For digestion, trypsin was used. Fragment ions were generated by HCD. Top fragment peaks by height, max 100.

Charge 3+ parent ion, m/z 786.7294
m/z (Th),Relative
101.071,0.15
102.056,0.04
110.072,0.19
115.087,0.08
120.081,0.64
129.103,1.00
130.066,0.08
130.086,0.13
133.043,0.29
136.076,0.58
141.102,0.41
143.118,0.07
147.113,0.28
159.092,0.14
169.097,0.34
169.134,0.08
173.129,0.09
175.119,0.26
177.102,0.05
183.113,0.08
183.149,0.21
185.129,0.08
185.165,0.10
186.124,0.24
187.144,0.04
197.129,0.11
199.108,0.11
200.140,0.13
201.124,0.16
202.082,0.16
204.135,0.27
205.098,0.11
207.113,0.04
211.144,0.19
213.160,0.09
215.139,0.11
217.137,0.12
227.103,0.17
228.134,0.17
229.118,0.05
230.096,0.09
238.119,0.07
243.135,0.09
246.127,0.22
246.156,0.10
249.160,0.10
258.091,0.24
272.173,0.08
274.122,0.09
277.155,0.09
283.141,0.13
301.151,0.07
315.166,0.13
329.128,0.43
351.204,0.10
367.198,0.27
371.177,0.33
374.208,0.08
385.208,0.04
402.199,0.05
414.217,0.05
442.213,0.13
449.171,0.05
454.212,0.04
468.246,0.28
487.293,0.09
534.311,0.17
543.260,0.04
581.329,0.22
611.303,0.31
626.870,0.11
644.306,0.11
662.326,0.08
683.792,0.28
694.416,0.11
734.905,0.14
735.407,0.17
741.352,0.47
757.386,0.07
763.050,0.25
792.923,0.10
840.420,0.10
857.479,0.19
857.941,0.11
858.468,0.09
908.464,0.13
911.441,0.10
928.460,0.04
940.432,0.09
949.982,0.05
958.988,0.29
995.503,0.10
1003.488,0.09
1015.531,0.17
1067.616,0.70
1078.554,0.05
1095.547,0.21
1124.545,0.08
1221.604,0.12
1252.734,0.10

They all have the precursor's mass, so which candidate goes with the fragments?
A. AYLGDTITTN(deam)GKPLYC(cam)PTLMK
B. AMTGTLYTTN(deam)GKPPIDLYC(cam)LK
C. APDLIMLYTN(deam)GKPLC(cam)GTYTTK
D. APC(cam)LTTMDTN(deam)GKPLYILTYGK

D, sequence APC(cam)LTTMDTN(deam)GKPLYILTYGK. Count the b and y ions that match: 1 for A, 3 for B, 3 for C and 22 for D.

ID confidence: 0.99
What each peak is:
| m/z | ion |
|---|---|
| 129.103 | y1-H2O |
| 130.086 | y1-NH3 |
| 133.043 | imm C(cam) |
| 136.076 | imm Y |
| 141.102 | a2 |
| 147.113 | y1 |
| 169.097 | b2 |
| 186.124 | y2-H2O |
| 204.135 | y2 |
| 301.151 | N(deam)GK internal |
| 329.128 | b3 |
| 367.198 | y3 |
| 371.177 | PC(cam)L internal |
| 374.208 | PLY internal |
| 402.199 | TN(deam)GK internal |
| 414.217 | a4 |
| 442.213 | b4 |
| 449.171 | TTMD internal |
| 468.246 | y4 |
| 487.293 | PLYI internal |
| 534.311 | y9(2+) |
| 543.260 | b5 |
| 581.329 | y5 |
| 626.870 | y11(2+) |
| 644.306 | b6 |
| 694.416 | y6 |
| 734.905 | y13(2+) |
| 735.407 | y13(2+) M+1 |
| 763.050 | y20(3+) |
| 857.479 | y7 |
| 857.941 | y15(2+) |
| 908.464 | y16(2+) |
| 949.982 | y17-H2O(2+) |
| 958.988 | y17(2+) |
| 1015.531 | y18(2+) |
| 1067.616 | y9 |
| 1095.547 | y19(2+) |
| 1252.734 | y11 |